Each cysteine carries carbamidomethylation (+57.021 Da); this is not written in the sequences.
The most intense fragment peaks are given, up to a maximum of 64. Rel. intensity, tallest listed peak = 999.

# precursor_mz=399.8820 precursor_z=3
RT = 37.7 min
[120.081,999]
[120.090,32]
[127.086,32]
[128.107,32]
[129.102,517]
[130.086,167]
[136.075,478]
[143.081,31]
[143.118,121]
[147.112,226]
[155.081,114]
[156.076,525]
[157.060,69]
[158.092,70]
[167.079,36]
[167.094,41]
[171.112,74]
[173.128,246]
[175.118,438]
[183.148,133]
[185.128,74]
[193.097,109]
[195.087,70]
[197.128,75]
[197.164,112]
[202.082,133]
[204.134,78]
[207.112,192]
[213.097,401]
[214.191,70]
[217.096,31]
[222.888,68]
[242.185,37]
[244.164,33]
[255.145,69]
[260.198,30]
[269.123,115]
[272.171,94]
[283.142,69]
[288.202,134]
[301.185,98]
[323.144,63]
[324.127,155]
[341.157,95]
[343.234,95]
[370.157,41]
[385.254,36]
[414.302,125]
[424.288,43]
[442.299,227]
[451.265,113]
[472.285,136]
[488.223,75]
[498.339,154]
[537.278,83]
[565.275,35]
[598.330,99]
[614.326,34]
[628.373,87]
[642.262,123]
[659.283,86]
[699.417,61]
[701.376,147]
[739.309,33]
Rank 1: KITVPGNFQGH
Confidence: secure
Formula: C54H84N16O15
Monoisotopic mass: 1196.6302 Da
Precursor mass error: -5.0 ppm
Intensity explained: 38%
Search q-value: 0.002
Observed mass: 1196.624 Da
Peptide ends: one end was not made by the enzyme
Fragment matches: 156.08 y(1) | 213.10 y(2) | 341.16 y(3) | 488.22 y(4) | 659.28 y(6) | 242.19 b(2) | 343.23 b(3) | 442.30 b(4) | 195.09 y(2)-H2O | 323.14 y(3)-H2O | 324.13 y(3)-NH3 | 642.26 y(6)-NH3 | 739.31 y(7)-NH3 | 370.16 y(7)-NH3++ | 424.29 b(4)-H2O | 214.19 a(2) | 269.12 internal-PGN | 120.08 imm. F

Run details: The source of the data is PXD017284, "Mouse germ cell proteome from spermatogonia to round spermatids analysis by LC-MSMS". The origin of the sample is Mus musculus. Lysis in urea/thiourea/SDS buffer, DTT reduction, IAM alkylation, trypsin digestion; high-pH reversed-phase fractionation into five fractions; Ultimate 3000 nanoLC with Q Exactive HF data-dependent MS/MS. Recorded for this sample: material: male germ cells; fraction: fraction 4. Digestion protease: trypsin. Mass spectrometer Q Exactive HF, fragmentation HCD.